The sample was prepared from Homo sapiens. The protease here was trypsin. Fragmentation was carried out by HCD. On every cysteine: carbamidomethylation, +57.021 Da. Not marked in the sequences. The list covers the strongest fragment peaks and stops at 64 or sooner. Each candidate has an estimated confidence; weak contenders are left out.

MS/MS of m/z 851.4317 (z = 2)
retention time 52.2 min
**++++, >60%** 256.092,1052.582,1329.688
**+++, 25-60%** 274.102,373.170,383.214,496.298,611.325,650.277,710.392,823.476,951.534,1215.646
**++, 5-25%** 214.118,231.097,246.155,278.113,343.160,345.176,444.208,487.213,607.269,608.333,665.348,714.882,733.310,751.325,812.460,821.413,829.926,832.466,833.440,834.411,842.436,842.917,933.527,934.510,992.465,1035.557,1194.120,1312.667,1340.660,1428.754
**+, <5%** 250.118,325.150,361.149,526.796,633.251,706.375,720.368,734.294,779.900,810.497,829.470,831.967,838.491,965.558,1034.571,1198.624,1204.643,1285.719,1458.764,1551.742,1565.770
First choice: (carb)-TEVNYTQLVDLHAR [99%]
PTMs: carbamylation on the N-terminus | Theoretical neutral mass: 1700.8482 Da | Explained intensity: 84% | Cleavages seen: 11 of 13 | Precursor neutral mass: 1700.849 Da | Order not shown by the fragments: T1-E2, A13-R14
Peaks accounted for: 214.118 VN internal, 246.155 y(2), 250.118 NY-CO internal, 256.092 b(2)-H2O, 274.102 b(2), 278.113 NY internal, 325.150 EVN-H2O internal, 343.160 EVN internal, 345.176 a(3), 373.170 b(3), 383.214 y(3), 487.213 b(4), 496.298 y(4), 526.796 y(9)++, 611.325 y(5), 633.251 b(5)-NH3, 650.277 b(5), 665.348 y(11)++, 706.375 y(12)-NH3++, 710.392 y(6), 714.882 y(12)++, 733.310 b(6)-H2O, 734.294 b(6)-NH3, 751.325 b(6), 823.476 y(7), 842.917 precursor-NH3++, 933.527 y(8)-H2O, 934.510 y(8)-NH3, 951.534 y(8), 992.465 b(8), 1034.571 y(9)-H2O, 1035.557 y(9)-NH3, 1052.582 y(9), 1198.624 y(10)-NH3, 1215.646 y(10), 1312.667 y(11)-NH3, 1329.688 y(11), 1428.754 y(12)